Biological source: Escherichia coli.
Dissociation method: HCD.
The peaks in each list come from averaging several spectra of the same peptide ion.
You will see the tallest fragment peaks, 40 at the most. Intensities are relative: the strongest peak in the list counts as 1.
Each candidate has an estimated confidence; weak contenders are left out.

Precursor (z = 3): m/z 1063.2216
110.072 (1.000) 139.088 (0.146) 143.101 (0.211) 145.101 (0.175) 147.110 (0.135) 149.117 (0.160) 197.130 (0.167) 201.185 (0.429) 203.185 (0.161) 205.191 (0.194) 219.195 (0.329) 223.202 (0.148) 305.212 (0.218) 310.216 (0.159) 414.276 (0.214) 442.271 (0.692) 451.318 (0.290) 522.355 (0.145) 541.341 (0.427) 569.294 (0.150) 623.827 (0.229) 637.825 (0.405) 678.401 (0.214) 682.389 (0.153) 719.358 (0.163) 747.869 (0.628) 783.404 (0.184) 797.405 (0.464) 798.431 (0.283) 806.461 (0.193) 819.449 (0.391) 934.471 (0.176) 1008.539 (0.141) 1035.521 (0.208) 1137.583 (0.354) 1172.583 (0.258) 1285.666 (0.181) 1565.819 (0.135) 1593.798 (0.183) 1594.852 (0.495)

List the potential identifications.
(itraq8)-HVHQMAEHYGVPVILHTDHC(cam)AK(itraq8) (0.99)

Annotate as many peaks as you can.
110.072	immonium H
197.130	internal VP
305.212	tag ion
310.216	internal PVI
414.276	a1
442.271	b1
451.318	y1
522.355	y2
541.341	b2
569.294	b7++
637.825	b8++
678.401	b3
682.389	y3
719.358	b9++
747.869	b10++
797.405	b11++
806.461	b4
819.449	y4
934.471	y5
1008.539	b6
1035.521	y6
1137.583	b7
1172.583	y7
1285.666	y8
1565.819	a11
1593.798	b11

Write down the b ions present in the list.
b1, b2, b3, b4, b6, b7, b8, b9, b10 and b11.

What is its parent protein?
Fructose-bisphosphate aldolase class 2 (fbaA, P0AB71), residues 93 to 114.

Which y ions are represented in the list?
y1, y2, y3, y4, y5, y6, y7 and y8.